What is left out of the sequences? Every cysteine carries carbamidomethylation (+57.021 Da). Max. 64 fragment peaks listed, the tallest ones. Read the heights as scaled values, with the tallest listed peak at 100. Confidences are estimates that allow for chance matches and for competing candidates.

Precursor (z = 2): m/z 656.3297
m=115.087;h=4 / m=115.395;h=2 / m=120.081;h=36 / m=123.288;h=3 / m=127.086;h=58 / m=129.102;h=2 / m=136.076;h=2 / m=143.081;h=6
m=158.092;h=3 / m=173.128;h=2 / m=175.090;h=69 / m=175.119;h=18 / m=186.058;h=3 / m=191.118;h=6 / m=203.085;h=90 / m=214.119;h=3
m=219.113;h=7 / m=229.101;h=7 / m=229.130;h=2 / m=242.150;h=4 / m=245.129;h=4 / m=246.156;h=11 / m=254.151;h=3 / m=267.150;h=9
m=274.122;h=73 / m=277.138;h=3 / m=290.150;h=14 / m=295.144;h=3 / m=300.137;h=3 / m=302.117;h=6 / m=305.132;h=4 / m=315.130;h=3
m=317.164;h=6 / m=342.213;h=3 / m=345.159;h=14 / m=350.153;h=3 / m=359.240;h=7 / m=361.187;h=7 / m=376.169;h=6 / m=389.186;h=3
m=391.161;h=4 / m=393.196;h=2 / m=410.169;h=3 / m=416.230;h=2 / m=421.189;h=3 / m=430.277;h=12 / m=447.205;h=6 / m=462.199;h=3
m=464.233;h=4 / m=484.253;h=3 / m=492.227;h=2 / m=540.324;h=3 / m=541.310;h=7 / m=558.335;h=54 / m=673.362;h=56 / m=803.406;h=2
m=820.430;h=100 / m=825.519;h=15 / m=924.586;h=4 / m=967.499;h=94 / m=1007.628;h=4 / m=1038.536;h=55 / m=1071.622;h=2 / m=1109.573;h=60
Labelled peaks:
y7	820.430
y8	967.499
b2	203.085
b3	274.122
a2	175.090
y10	1109.573
y6	673.362
y9	1038.536
y5	558.335
imm. F	120.081
y1	175.119
b4	345.159
internal AAF	290.150
y4	430.277
y2	246.156
internal FF-CO	267.150
y3	359.240
y5-NH3	541.310
internal AF	219.113
internal AA	143.081
a4	317.164
internal AF-CO	191.118
internal AA-CO	115.087
internal FDQ	391.161
a5	464.233
y3-NH3	342.213
internal MAAF	421.189
internal DQA	315.130
internal FF	295.144
y8++	484.253
internal FDQA	462.199
y1-NH3	158.092
internal FFD	410.169
y7-NH3	803.406
y2-NH3	229.130
b5	492.227
Candidate peptides:
#1 AMAAFFDQALAR	confident, 99%
Modifications: none
Molecular formula: C59H90N16O16S
Monoisotopic mass: 1310.6441 Da
Mass error: +0.5 ppm
Matched intensity: 84%
Cleavages seen: 10 of 11
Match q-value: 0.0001
Organism: Dehalobacter restrictus
Precursor neutral mass: 1310.645 Da
Residues the ladder does not order: A1-M2

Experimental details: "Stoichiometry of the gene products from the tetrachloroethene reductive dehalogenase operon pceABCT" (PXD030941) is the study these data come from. The biological source of the sample is Dehalobacter restrictus. Protein cleavage by trypsin. Fragment spectra were generated by HCD and measured on Orbitrap Exploris 480.